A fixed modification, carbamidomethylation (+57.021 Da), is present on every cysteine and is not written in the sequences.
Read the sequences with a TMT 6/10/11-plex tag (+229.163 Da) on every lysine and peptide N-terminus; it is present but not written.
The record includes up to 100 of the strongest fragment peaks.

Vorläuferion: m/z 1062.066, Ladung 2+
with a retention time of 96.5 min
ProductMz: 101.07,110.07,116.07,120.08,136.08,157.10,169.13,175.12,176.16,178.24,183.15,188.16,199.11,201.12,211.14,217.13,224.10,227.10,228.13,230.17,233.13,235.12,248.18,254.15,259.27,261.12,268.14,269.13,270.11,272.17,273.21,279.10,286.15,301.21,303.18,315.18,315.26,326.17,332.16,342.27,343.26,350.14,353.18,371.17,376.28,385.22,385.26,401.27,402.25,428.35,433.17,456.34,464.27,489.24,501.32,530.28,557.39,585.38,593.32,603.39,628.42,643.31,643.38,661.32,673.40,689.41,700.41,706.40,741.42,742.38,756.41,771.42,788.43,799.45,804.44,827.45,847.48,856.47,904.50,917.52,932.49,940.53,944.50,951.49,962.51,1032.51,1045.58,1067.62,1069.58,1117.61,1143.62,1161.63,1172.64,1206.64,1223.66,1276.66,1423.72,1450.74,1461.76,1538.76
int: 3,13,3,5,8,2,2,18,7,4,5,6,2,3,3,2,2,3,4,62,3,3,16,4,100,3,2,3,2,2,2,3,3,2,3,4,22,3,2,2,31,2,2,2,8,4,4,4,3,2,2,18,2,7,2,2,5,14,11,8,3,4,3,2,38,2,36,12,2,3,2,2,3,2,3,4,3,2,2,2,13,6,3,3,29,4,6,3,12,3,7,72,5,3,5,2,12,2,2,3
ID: ILEN[+0.9840]FDPIYDATVVQR
Chance of being right: 0.99
Other contenders: none found
Mods: deamidation on N4
Elemental formula: C94[13C]4H152N21[15N]O30
Matched intensity: 57%
Bonds covered: 13 of 15
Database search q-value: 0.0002
Source protein: Glutamyl-tRNA(Gln) amidotransferase subunit A (gatA, O06491)
Location: 95-110
Taxon: Bacillus subtilis
Neutral mass: 2122.117 Da
Assigned peaks: Q immonium at 101.07, F immonium at 120.08, Y immonium at 136.08, y1 at 175.12, internal-PI-CO at 183.15, internal-TV at 201.12, internal-PI at 211.14, internal-VQ at 228.13, intact tag at 230.17, internal-YD at 279.10, y2-NH3 at 286.15, y2 at 303.18, a1 at 315.26, internal-DPI at 326.17, b1 at 343.26, internal-YDA at 350.14, y3-NH3 at 385.22, y3 at 402.25, a2 at 428.35, b2 at 456.34, internal-DPIY at 489.24, y4 at 501.32, a3 at 557.39, b3 at 585.38, internal-PIYDAT at 661.32, y6 at 673.40, b4 at 700.41, y7 at 788.43, b5 at 847.48, b6-H2O at 944.50, y8 at 951.49, b6 at 962.51, y10-H2O at 1143.62, y10 at 1161.63, b8 at 1172.64, y11 at 1276.66, y12 at 1423.72, b10 at 1450.74, y13 at 1538.76

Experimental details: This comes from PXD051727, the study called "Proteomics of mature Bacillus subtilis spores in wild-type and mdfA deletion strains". Species: Bacillus subtilis PY79. Sample conditions: strain: PY79; material: mature spores; extract: high pH reversed-phase peptide fraction; fraction: 3. Proteins were cut into peptides with trypsin. Instrument for these spectra: Orbitrap Fusion.